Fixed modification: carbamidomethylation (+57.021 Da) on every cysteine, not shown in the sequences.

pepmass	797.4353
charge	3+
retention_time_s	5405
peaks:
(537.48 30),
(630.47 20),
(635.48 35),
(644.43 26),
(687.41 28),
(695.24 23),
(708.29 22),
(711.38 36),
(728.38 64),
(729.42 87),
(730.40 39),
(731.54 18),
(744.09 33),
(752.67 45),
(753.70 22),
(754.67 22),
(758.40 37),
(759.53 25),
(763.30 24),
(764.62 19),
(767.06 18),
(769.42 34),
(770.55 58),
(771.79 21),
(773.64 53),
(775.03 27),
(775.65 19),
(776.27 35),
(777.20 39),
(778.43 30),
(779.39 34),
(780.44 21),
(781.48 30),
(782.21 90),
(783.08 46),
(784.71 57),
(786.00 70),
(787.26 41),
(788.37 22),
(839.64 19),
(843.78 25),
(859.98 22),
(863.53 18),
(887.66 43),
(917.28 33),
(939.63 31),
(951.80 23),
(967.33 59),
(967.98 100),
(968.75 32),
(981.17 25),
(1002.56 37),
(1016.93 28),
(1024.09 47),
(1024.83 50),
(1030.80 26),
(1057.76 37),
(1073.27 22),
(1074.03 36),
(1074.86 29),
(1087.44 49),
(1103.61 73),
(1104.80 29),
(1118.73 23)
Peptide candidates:
* QRPDTLKFTSITDSLEQVLAK (99%)
Mods: none; Molecular formula: C105H176N28O35; Precursor mass error: -0.5 ppm; Share of listed intensity explained: 17%; Bonds covered: 8 of 20; Source protein: Nebulin (Neb, A0A571BF58); Residues: 3659-3679; Protein's organism: Mus musculus; Order taken from the database: Q1-L6, K7-I11, S14-L15, L19-K21
Fragment ions: {"b11 2+": 644.43, "y6": 687.41, "b6": 711.38, "b13 2+": 752.67, "y8": 887.66, "b16 2+": 917.28, "b17 2+": 981.17, "y9": 1002.56, "b18 2+": 1030.80, "y10": 1103.61, "y10 M+1": 1104.80}

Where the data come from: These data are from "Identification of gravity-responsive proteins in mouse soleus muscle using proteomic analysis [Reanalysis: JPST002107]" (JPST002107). Sampled organism(s): Mus musculus. Sample conditions: strain: C57BL/6J; material: soleus muscle; treatment: hindlimb unloading. Digestion protease: trypsin. The instrument in this experiment was LTQ Orbitrap Elite. Fragments were measured at unit resolution, so match them within 0.5 m/z.